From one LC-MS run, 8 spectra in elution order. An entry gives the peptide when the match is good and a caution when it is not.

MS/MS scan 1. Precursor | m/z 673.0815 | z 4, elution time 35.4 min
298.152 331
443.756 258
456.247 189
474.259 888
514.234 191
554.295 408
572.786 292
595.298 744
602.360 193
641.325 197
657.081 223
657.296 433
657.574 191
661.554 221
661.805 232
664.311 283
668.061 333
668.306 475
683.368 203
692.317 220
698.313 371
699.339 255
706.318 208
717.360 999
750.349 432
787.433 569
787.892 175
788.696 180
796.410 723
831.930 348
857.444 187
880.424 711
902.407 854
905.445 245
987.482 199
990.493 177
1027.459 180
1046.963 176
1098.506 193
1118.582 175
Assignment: KN(-17.03)GGTLYYM(+15.99)APEHLNDVNAKPTEK
Assignment confidence: speculative
Fragment assignments:
y4 474.259
y5 602.360
y7 787.433
y8^2 443.756
y12^2 683.368
y14^2 796.410
y15^2 831.930
y16^2 905.445
b6 554.295
b7 717.360
b8 880.424
b9 1027.459
b9^2 514.234
b10 1098.506
b16^2 902.407
y4-H2O 456.247
y14-NH3^2 787.892
precursor-CH4SO^4 657.081
internal PEHLND 706.318

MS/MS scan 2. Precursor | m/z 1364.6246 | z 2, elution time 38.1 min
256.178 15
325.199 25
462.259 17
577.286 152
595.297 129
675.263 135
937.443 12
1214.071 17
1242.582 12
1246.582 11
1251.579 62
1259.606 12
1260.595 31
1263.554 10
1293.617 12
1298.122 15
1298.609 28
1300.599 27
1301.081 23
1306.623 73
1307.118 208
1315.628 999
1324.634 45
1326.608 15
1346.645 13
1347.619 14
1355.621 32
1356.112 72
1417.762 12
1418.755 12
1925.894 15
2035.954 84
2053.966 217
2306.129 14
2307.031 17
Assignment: RVS(+79.97)HDPFAQQRPYENFQNTEGK
Assignment confidence: good
Modified residues: phosphorylation on S3 | Precursor error: +5.7 ppm | Explained intensity: 70% | Cleavages seen: 4 of 21 | From protein: Receptor-interacting serine/threonine-protein kinase 1 (RIPK1, Q13546) | Position in protein: 414-435 | Species: Homo sapiens | Order not fixed by the main ion series: R1-V2, S3-D5, P6-R11, P12-E14, N15-K22
Fragment assignments:
y8 937.443
y11 1326.608
y17 2053.966
b2 256.178
b5 675.263
y17-H2O 2035.954
b3-H3PO4 325.199
b4-H3PO4 462.259
b5-H3PO4 577.286
b20-H3PO4^2 1214.071
b21-H3PO4^2 1242.582
precursor-H3PO4^2 1315.628
precursor-H2O^2 1355.621
precursor-NH3^2 1356.112

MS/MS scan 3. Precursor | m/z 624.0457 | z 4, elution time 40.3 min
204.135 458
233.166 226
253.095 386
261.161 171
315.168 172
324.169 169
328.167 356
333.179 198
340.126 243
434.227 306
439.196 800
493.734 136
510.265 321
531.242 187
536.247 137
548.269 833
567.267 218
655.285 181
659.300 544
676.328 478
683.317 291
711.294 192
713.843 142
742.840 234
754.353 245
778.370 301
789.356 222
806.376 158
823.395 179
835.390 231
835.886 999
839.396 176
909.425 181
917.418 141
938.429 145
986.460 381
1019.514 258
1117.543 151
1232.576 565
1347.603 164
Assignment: VSHDPFAQQRPYEN(+0.98)FQNTEGK
Assignment confidence: firm
Modified residues: deamidation on N14 | Precursor error: +7.2 ppm | Explained intensity: 65% | Cleavages seen: 14 of 20 | From protein: Receptor-interacting serine/threonine-protein kinase 1 (RIPK1, Q13546) | Position in protein: 415-435 | Species: Homo sapiens | Order not fixed by the main ion series: V1-H3, Q9-Y12, G20-K21
Fragment assignments:
y2 204.135
y3 333.179
y4 434.227
y5 548.269
y6 676.328
y7 823.395
y8 938.429
y13^2 806.376
b3 324.169
b4 439.196
b5 536.247
b6 683.317
b7 754.353
b12^2 713.843
b13^2 778.370
b14^2 835.886
b15^2 909.425
y3-H2O 315.168
y5-NH3 531.242
y6-NH3 659.300
y11-H2O^2 655.285
internal HD 253.095
internal SHD 340.126

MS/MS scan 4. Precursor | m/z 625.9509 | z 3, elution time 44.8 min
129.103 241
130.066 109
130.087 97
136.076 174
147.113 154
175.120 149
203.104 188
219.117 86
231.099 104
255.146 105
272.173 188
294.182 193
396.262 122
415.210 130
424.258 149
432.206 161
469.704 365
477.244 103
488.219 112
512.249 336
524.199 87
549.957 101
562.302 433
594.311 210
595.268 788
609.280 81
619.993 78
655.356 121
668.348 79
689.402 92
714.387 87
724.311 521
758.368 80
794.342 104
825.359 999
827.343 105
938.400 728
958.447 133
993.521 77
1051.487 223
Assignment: SGNRPD(-18.01)VDDITEYC(+57.02)PR
Assignment confidence: fair
Also possible: SGNRPDVD(-18.01)DITEYC(+57.02)PR, speculative; SGNRPDVDD(-18.01)ITEYC(+57.02)PR, speculative; S(-18.01)GNRPDVDDITEYC(+57.02)PR, speculative
From protein: Receptor-interacting serine/threonine-protein kinase 1 (RIPK1, Q13546) | Position in protein: 243-258 | Species: Homo sapiens
Fragment assignments (top candidate):
y1 175.120
y2 272.173
y3 432.206
y4 595.268
y5 724.311
y6 825.359
b4 415.210
b6 609.280
b9 938.400
b9^2 469.704
b10 1051.487
y2-NH3 255.146
internal TE-CO 203.104
internal TE 231.099
internal PD(-18.01)VDD 524.199
Y immonium 136.076

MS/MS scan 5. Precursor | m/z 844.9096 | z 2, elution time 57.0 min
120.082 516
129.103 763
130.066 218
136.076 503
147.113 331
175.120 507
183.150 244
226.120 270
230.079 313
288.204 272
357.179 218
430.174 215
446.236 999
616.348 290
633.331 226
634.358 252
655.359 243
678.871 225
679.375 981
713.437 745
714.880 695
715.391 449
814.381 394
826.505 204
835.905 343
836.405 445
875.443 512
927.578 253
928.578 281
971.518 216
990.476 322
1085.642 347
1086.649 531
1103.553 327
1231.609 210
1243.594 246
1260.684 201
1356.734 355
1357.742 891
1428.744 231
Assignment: M(+15.99)QS(-18.01)LQLDC(+57.02)VAVPSSR
Assignment confidence: good
Modified residues: oxidation on M1, dehydration on S3 and carbamidomethylation on C8 | Precursor error: +1.5 ppm | Explained intensity: 30% | Cleavages seen: 7 of 14 | From protein: Receptor-interacting serine/threonine-protein kinase 1 (RIPK1, Q13546) | Position in protein: 318-332 | Species: Homo sapiens | Order not fixed by the main ion series: M1-L4, C8-V9, A10-V11, P12-S14
Fragment assignments:
y1 175.120
y4 446.236
y6 616.348
y8 875.443
y9 990.476
y10 1103.553
y11 1231.609
b7 814.381
b11 1243.594
precursor-H2O^2 835.905
precursor-NH3^2 836.405
internal QLD 357.179

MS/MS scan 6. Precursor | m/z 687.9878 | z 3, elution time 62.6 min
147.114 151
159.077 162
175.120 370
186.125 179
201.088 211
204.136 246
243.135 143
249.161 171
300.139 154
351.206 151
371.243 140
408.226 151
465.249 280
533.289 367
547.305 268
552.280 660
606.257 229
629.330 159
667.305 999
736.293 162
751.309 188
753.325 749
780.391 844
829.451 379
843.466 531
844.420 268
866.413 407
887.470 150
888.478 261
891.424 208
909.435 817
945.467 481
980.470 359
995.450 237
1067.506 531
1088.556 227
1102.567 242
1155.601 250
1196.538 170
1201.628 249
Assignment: MK(+57.02)SSDFLESAELDSGGFGK
Assignment confidence: tentative
Also possible: (+57.02)-MKSSDFLESAELDSGGFGK, speculative; M(+57.02)KSSDFLESAELDSGGFGK, speculative
Fragment assignments (top candidate):
y1 147.114
y2 204.136
y3 351.206
y4 408.226
y5 465.249
y6 552.280
y7 667.305
y8 780.391
y9 909.435
y10 980.470
y11 1067.506
y12 1196.538
b5 606.257
b6 753.325
b7 866.413
b8 995.450
y2-H2O 186.125
y9-H2O 891.424
b2-NH3 300.139
b6-NH3 736.293
internal SA 159.077
internal AE 201.088
internal LE 243.135

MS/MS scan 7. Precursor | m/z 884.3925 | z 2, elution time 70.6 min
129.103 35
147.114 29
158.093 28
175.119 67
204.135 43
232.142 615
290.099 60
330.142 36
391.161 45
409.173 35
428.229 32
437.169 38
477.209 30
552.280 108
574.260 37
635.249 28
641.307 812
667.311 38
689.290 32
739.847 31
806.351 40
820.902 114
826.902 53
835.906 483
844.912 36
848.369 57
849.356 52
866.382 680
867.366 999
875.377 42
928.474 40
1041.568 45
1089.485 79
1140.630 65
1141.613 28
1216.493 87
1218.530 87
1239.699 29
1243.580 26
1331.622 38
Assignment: SSDFLESAELDSGGFGK with a sodium ion in place of a proton (+21.982 Da); the site is not settled
Assignment confidence: tentative
Fragment assignments:
y1 147.114
y2 204.135
y6 552.280
y7 667.311
y11 1089.485
y12 1218.530
y13 1331.622
y14^2 739.847
b3 290.099
b4 437.169
b11 1216.493
y1-H2O 129.103
a4 409.173

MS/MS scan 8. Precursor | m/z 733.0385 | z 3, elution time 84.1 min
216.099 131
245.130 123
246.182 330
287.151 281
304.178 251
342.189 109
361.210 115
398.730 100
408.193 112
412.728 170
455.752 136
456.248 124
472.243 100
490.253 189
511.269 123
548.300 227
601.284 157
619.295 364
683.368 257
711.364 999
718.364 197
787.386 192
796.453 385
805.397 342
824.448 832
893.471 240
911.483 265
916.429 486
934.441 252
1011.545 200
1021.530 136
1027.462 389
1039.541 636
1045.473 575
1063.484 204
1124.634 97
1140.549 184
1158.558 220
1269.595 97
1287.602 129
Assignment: none found

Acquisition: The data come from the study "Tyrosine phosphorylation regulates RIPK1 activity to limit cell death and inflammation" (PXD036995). Species: Homo sapiens. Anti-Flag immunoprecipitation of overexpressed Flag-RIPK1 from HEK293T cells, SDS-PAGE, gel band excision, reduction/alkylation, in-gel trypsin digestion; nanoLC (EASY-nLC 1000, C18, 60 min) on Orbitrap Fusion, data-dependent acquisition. Experimental condition: strain: HEK293T; material: cells; genotype: overexpression of Flag-tagged human RIPK1; treatment: anti-Flag pull-down of Flag-RIPK1; extract: anti-Flag immunoprecipitate, in-gel tryptic digest. Enzyme used for proteolysis: trypsin. Precursors were fragmented using HCD; instrument: Orbitrap Fusion.